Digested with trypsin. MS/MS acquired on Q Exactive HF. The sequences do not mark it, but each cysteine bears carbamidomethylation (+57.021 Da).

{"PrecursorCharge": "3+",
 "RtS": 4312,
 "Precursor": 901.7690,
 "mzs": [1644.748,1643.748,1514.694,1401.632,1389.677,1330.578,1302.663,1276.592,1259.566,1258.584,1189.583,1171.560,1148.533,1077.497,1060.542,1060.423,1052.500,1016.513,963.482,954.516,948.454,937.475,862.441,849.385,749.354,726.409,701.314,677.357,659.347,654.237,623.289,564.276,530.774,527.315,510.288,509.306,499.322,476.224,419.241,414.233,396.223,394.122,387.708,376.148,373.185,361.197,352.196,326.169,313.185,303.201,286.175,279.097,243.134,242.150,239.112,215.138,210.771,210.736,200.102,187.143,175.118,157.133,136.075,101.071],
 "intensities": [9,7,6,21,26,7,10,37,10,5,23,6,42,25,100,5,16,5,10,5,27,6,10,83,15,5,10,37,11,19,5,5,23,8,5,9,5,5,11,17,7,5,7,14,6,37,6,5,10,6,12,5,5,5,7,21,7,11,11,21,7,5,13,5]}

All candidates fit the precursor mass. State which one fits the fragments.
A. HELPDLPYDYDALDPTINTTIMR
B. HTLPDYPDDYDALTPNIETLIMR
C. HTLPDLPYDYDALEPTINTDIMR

Candidate C.

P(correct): 0.99
Fragment ions: 136.075 -> immonium Y, 175.118 -> y1, 187.143 -> TL-CO internal, 215.138 -> TL internal, 239.112 -> b2, 243.134 -> LE internal, 279.097 -> YD internal, 326.169 -> LPD internal, 352.196 -> b3, 376.148 -> PYD internal, 387.708 -> b7++, 394.122 -> DYD internal, 419.241 -> y3, 530.774 -> y9++, 564.276 -> b5, 654.237 -> PYDYD internal, 659.347 -> b6-H2O, 677.357 -> b6, 701.314 -> b12++, 749.354 -> y6, 862.441 -> y7, 937.475 -> b8, 963.482 -> y8, 1052.500 -> b9, 1060.542 -> y9, 1189.583 -> y10, 1302.663 -> y11, 1330.578 -> b11, 1401.632 -> b12, 1643.748 -> b14, 1644.748 -> b14 M+1